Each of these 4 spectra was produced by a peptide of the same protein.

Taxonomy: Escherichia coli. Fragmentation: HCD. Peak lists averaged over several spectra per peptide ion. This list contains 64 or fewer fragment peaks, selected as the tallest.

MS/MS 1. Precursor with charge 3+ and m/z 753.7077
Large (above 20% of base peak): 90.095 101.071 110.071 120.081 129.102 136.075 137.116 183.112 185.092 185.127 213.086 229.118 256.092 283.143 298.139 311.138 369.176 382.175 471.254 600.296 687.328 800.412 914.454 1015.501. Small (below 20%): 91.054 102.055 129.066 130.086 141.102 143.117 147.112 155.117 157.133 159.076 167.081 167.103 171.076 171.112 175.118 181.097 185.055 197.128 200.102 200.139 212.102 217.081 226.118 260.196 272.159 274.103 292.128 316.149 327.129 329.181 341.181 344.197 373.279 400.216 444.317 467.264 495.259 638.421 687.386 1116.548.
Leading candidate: LDSAVTNLNNTTTNLSEAQSR(+10.01)
Est. probability: 0.99
Interpreted peaks: 185.127 = y1 +R(+10.01) | 272.159 = y2 +S | 400.216 = y3 +Q | 471.254 = y4 +A | 600.296 = y5 +E | 687.328 = y6 +S | 800.412 = y7 +L | 914.454 = y8 +N | 1015.501 = y9 +T | 1116.548 = y10 +T | 229.118 = b2 +LD | 316.149 = b3 +S | 298.139 = b3-H2O | 369.176 = b4-H2O | 256.092 = internal DSA-H2O | 274.103 = internal DSA | 329.181 = internal TNL | 101.071 = imm. Q | 102.055 = imm. E

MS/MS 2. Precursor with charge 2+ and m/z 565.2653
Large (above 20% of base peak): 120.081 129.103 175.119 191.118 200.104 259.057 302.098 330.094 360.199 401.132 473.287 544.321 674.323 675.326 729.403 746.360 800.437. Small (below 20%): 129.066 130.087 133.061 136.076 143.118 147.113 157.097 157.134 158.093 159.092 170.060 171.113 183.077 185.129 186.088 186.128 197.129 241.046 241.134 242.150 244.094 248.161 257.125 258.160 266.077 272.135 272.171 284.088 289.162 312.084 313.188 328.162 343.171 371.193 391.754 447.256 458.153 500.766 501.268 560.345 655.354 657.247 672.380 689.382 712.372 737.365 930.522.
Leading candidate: (+27.99)-DDAAGQAIANR
Est. probability: 0.99
Interpreted peaks: 175.119 = y1 +R | 289.162 = y2 +N | 360.199 = y3 +A | 473.287 = y4 +I | 544.321 = y5 +A | 672.380 = y6 +Q | 729.403 = y7 +G | 800.437 = y8 +A | 259.057 = b2 +(+27.99)-DD | 330.094 = b3 +A | 401.132 = b4 +A | 458.153 = b5 +G | 657.247 = b7 +QA | 158.093 = y1-NH3 | 272.135 = y2-NH3 | 343.171 = y3-NH3 | 655.354 = y6-NH3 | 712.372 = y7-NH3 | 241.046 = b2-H2O | 312.084 = b3-H2O | 302.098 = a3 | 129.066 = internal AG | 157.134 = internal AI-CO | 185.129 = internal AI | 186.088 = internal GQ | 200.104 = internal QA | 257.125 = internal AGQ | 313.188 = internal QAI | 328.162 = internal AAGQ

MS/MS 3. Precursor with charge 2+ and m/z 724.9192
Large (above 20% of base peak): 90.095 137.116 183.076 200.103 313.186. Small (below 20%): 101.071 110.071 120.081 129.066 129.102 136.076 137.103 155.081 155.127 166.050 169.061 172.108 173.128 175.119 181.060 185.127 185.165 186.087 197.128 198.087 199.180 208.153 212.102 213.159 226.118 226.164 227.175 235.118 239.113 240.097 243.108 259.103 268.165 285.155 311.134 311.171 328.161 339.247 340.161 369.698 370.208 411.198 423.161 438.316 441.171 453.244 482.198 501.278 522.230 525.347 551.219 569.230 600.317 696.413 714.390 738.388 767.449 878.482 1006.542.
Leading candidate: AQIIQQAGNSVLAK(+8.01)
Est. probability: 0.99
Interpreted peaks: 155.127 = y1 +K(+8.01) | 226.164 = y2 +A | 339.247 = y3 +L | 438.316 = y4 +V | 525.347 = y5 +S | 696.413 = y7 +GN | 767.449 = y8 +A | 200.103 = b2 +AQ | 313.186 = b3 +I | 137.116 = y1-H2O | 208.153 = y2-H2O | 878.482 = y9-NH3 | 1006.542 = y10-NH3 | 183.076 = b2-NH3 | 172.108 = a2 | 129.066 = internal AG | 185.127 = internal LA | 185.165 = internal VL-CO | 199.180 = internal II-CO | 213.159 = internal VL | 227.175 = internal II | 243.108 = internal AGN | 259.103 = internal GNS | 328.161 = internal QQA | 370.208 = internal IQQ | 101.071 = imm. Q

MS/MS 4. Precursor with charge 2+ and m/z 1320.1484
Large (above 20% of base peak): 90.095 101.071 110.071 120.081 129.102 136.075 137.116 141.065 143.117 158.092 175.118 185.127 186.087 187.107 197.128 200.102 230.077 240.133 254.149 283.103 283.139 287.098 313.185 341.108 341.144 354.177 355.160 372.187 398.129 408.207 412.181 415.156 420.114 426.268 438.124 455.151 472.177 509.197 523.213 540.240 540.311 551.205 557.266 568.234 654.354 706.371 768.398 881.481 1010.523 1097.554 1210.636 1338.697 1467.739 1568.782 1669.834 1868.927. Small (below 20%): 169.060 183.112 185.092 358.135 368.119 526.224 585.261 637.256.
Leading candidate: NANDGISVAQTTEGALSEINNNLQR(+10.01)
Est. probability: 0.99
Interpreted peaks: 185.127 = y1 +R(+10.01) | 313.185 = y2 +Q | 426.268 = y3 +L | 540.311 = y4 +N | 654.354 = y5 +N | 768.398 = y6 +N | 881.481 = y7 +I | 1010.523 = y8 +E | 1097.554 = y9 +S | 1210.636 = y10 +L | 1338.697 = y12 +GA | 1467.739 = y13 +E | 1568.782 = y14 +T | 1669.834 = y15 +T | 1868.927 = y17 +AQ | 186.087 = b2 +NA | 415.156 = b4 +ND | 472.177 = b5 +G | 585.261 = b6 +I | 169.060 = b2-NH3 | 283.103 = b3-NH3 | 398.129 = b4-NH3 | 455.151 = b5-NH3 | 568.234 = b6-NH3 | 158.092 = a2 | 557.266 = a6 | 187.107 = internal SV | 200.102 = internal AQ | 230.077 = internal ND | 287.098 = internal NDG | 358.135 = internal ANDG | 101.071 = imm. Q

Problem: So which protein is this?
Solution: Flagellin (fliC, P04949).

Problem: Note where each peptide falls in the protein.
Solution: DDAAGQAIANR (43-53), NANDGISVAQTTEGALSEINNNLQR (67-91), LDSAVTNLNNTTTNLSEAQSR (435-455), AQIIQQAGNSVLAK (471-484).

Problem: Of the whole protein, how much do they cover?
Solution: Coverage = 71/498 residues = 14%.